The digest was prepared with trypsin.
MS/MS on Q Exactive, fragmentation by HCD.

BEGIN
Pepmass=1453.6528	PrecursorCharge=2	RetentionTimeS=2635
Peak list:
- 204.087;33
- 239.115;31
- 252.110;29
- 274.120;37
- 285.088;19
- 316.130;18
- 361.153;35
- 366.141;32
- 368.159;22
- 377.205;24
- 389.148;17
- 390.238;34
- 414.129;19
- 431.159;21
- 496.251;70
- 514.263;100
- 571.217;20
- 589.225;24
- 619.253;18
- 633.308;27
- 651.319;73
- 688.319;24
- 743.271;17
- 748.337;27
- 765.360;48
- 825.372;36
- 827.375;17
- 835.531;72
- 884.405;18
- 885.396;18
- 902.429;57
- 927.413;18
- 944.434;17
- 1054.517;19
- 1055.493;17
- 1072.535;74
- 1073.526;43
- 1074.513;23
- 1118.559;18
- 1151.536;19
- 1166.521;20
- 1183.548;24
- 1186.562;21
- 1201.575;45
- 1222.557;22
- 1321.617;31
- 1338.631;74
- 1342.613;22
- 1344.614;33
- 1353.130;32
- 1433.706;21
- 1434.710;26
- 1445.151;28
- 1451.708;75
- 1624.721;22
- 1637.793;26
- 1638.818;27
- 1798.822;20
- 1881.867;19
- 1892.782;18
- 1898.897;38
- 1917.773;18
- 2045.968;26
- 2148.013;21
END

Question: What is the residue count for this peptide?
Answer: Its length is 25 residues.

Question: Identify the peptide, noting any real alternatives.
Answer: SN[Deamidated]WEAGNTFTC[Carbamidomethyl]SVLHEGLHNHHTEK (prob. 95%)

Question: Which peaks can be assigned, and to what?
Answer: int(HT) (239.115), int(HN) (252.110), int(WE) (316.130), a3 (361.153), int(HTE) (368.159), y3 (377.205), b3 (389.148), int(N[Deamidated]WE) (431.159), y4-H2O (496.251), y4 (514.263), b5-H2O (571.217), b5 (589.225), y5-H2O (633.308), y5 (651.319), b7-NH3 (743.271), y6-NH3 (748.337), y6 (765.360), y7-H2O (884.405), y7-NH3 (885.396), y7 (902.429), y9-H2O (1054.517), y9-NH3 (1055.493), y9 (1072.535), y10-H2O (1183.548), y21-NH3++ (1186.562), y10 (1201.575), y11-NH3 (1321.617), y11 (1338.631), y12-H2O (1433.706), y12-NH3 (1434.710), prec-NH3++ (1445.151), y12 (1451.708), y14 (1637.793), y16-NH3 (1881.867), y16 (1898.897), y17 (2045.968)

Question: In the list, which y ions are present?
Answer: y3, y4, y5, y6, y7, y9, y10, y11, y12, y14, y16 and y17.

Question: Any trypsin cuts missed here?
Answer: No missed sites.

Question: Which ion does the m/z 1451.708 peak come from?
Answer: The annotation at m/z 1451.708 is y12, which stands for the last 12 residues (LHEGLHNHHTEK), charge 1+.

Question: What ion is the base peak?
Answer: The ion observed at m/z 514.263 is y4. It represents the last 4 residues (HTEK), charge 1+.